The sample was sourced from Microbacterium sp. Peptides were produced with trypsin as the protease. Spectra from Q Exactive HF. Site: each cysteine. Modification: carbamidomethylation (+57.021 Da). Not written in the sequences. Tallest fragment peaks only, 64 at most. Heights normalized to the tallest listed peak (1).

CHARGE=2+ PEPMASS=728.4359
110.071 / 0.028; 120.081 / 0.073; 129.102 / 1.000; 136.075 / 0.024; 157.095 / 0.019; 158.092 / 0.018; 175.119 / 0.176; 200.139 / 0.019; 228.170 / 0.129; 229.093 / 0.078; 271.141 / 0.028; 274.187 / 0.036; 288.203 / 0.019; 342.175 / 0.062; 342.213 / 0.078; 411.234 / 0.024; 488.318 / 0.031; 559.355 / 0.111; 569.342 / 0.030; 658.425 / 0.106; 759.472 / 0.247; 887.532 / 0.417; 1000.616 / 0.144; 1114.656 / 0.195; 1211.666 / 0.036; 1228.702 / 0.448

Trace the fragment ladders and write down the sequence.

The uncharged mass of the precursor at m/z 728.4359 (2+) is 1454.857 Da.

y series, reading in from the C-terminus, initial value water plus a proton (19.018):
y1 175.119: +156.101 = R
y2 288.203: +113.084 = L/I
y4 488.318: +200.115 = maybe L/I + S, or T + V; order not shown
y5 559.355: +71.037 = A
y6 658.425: +99.070 = V
y7 759.472: +101.047 = T
y8 887.532: +128.060 = Q
y9 1000.616: +113.084 = L/I
y10 1114.656: +114.040 = N
y11 1228.702: +114.046 = N
From: last y ion; to: whole peptide (MH+); difference: 227.16 = maybe K + V; order not shown

The b ladder begins at 1.007 (a proton) and is read from the N-terminus:
b2 228.170: +227.163 = maybe K + V; order not shown
b3 342.213: +114.043 = N
b5 569.342: +227.129 = maybe A + R, or L/I + N, or Q + V; order not shown

Putting the steps together: <227.163>NNLQTVA<200.115>LR. This is not a full sequence. I and L are not distinguished.

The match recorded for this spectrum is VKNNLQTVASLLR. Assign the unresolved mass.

- VK: calculated 227.163, observed 227.163
- SL: calculated 200.116, observed 200.115
Total: 1454.857 Da calculated, 1454.857 Da from the precursor.

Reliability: 99%
Labelled peaks:
158.09	y1-NH3+
175.12	y1+
228.17	b2+
229.09	internal NN
288.20	y2+
342.18	internal NNL
342.21	b3+
488.32	y4+
559.36	y5+
569.34	b5+
658.43	y6+
759.47	y7+
887.53	y8+
1000.62	y9+
1114.66	y10+
1211.67	y11-NH3+
1228.70	y11+